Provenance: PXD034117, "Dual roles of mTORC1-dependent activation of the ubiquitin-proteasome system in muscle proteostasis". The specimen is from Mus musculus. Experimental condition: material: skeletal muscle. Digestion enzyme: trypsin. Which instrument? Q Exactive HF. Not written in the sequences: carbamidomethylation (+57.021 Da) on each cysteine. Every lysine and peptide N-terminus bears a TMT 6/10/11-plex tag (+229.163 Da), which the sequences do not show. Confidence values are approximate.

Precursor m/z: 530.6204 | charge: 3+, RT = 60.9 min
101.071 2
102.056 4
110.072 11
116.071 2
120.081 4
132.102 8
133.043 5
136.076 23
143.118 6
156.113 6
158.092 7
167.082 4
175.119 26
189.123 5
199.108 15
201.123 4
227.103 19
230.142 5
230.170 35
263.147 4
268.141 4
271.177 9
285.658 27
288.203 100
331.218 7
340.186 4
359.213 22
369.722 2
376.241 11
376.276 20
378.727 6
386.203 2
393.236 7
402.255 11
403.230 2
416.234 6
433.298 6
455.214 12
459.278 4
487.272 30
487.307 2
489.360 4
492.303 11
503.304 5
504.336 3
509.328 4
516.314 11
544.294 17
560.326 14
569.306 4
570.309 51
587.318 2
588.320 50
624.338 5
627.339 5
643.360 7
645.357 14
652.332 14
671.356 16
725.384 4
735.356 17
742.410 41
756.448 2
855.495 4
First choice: EQTM(ox)LPELDLR [99%]
Chemical formula: C65[13C]4H117N16[15N]O23S
Theoretical neutral mass: 1588.8333 Da
Matched intensity: 66%
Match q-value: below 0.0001
Protein match: Titin (Ttn, A2ASS6)
Location: 22847-22857
Protein's organism: Mus musculus
Measured neutral mass: 1588.839 Da
Residues whose order the peaks leave open: none
Matched peaks:
- 101.071: Imm-Q
- 102.056: Imm-E
- 158.092: y1-NH3
- 175.119: y1
- 199.108: int PE-CO
- 227.103: int PE
- 230.170: intact tag
- 271.177: y2-NH3
- 288.203: y2
- 331.218: a1
- 340.186: int LPE
- 359.213: b1
- 386.203: y3-NH3
- 403.230: y3
- 455.214: int PELD
- 459.278: a2
- 487.272: b2
- 516.314: y4
- 560.326: a3
- 570.309: b3-H2O
- 588.320: b3
- 645.357: y5
- 671.356: b4-CH4SO
- 725.384: y6-NH3
- 735.356: b4
- 742.410: y6
- 855.495: y7